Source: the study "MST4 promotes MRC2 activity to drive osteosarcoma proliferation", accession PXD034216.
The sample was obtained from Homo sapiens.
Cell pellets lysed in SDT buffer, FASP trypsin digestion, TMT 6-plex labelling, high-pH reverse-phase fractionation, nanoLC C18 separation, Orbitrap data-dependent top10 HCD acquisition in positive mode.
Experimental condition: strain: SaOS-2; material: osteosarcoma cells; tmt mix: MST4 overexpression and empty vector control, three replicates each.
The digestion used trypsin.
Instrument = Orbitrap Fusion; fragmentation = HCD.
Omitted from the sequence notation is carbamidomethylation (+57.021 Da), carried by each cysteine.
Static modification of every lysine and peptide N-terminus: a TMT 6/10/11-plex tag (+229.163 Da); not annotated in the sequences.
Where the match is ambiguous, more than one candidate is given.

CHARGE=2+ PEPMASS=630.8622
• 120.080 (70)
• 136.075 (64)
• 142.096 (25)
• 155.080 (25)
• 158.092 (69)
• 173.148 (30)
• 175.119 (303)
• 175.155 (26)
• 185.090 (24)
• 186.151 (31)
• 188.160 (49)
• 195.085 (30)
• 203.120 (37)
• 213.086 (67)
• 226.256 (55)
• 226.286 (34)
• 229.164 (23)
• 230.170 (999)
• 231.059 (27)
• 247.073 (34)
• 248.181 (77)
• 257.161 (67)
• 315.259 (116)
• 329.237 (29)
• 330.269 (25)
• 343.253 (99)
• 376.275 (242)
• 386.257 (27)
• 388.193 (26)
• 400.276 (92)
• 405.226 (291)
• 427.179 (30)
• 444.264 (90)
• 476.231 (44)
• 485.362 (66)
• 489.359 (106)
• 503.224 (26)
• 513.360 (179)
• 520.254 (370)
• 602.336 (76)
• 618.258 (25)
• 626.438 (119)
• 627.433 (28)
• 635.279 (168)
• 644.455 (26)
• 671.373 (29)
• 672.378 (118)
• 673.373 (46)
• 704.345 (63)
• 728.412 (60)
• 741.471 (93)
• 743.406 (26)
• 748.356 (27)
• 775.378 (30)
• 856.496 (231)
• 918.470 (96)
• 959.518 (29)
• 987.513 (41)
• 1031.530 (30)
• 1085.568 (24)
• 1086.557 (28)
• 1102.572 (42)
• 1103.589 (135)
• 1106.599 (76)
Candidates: {"IGLIN(deam)DMVR": "99%"}
Theoretical neutral mass: 1259.7110 Da
Matched intensity: 61%
Cleavages seen: 7 of 8
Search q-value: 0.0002
Precursor neutral mass: 1259.710 Da
Order taken from the database: M7-V8
Peak assignments: [(158.092, "y1-NH3"), (175.119, "y1"), (230.170, "tag ion"), (231.059, "internal N(deam)D"), (247.073, "internal DM"), (257.161, "y2-NH3"), (315.259, "a1"), (343.253, "b1"), (400.276, "b2"), (405.226, "y3"), (485.362, "a3"), (503.224, "y4-NH3"), (513.360, "b3"), (520.254, "y4"), (618.258, "y5-NH3"), (626.438, "b4"), (635.279, "y5"), (741.471, "b5"), (748.356, "y6"), (856.496, "b6"), (918.470, "y8")]